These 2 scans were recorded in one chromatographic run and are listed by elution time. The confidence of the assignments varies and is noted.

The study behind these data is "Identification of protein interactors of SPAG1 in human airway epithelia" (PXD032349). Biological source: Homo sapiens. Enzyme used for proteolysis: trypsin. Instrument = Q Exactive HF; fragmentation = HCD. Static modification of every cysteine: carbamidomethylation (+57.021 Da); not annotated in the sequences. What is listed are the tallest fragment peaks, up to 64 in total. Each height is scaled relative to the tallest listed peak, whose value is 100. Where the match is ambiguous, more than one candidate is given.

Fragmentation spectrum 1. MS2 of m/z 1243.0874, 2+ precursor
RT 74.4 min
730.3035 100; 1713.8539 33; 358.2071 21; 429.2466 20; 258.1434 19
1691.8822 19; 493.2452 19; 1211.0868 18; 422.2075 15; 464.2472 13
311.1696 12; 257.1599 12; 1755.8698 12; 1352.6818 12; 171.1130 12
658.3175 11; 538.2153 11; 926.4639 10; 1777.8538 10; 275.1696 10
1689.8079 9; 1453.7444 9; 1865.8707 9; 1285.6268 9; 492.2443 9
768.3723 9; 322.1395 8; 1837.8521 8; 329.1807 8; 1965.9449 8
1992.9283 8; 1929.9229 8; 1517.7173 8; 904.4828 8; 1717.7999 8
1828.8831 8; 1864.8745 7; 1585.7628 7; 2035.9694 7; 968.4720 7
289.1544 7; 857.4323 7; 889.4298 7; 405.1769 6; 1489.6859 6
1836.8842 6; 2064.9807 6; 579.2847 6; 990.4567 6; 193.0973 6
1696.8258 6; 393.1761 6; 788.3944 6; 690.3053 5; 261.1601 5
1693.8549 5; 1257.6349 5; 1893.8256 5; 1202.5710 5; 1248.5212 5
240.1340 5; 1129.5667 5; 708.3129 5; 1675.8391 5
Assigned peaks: -
Proposed sequence: unidentified

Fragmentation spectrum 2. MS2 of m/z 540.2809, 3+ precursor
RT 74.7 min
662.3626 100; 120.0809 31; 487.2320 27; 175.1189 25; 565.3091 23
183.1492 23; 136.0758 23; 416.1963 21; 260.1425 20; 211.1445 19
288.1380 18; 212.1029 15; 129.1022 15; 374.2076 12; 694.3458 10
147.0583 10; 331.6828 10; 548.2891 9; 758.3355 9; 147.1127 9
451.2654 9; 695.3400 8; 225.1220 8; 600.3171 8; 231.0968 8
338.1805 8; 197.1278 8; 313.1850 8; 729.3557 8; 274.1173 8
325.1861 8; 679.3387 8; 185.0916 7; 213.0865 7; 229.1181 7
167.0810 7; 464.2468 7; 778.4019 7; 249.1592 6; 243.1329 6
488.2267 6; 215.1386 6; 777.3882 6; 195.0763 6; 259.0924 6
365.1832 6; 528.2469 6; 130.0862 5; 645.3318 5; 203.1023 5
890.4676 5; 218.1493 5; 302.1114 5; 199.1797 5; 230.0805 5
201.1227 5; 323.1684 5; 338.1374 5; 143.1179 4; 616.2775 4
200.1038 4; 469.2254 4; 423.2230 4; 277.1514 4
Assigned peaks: {"y1": 175.1189, "y2": 338.1805, "y3": 451.2654, "y4": 565.3091, "y5": 662.3626, "y5²⁺": 331.6828, "y6": 777.3882, "y7": 890.4676, "b2": 288.1380, "b3": 416.1963, "b4": 487.2320, "b5": 600.3171, "b6": 729.3557, "y4-NH3": 548.2891, "y5-NH3": 645.3318, "y5-NH3²⁺": 323.1684, "b4-H2O": 469.2254, "a1": 147.0583, "a2": 260.1425, "internal-DP-CO": 185.0916, "internal-QA": 200.1038, "internal-LD-CO": 201.1227, "internal-PN": 212.1029, "internal-DP": 213.0865, "internal-LE-CO": 215.1386, "internal-LE-H2O": 225.1220, "internal-LD": 229.1181, "internal-LE": 243.1329, "internal-IQA": 313.1850, "internal-PNL": 325.1861, "Y immonium": 136.0758}
Proposed sequence: [Carbamyl]-MIQALELDPNLYR
Conf.: 80%
Alternative assignments: other - 20%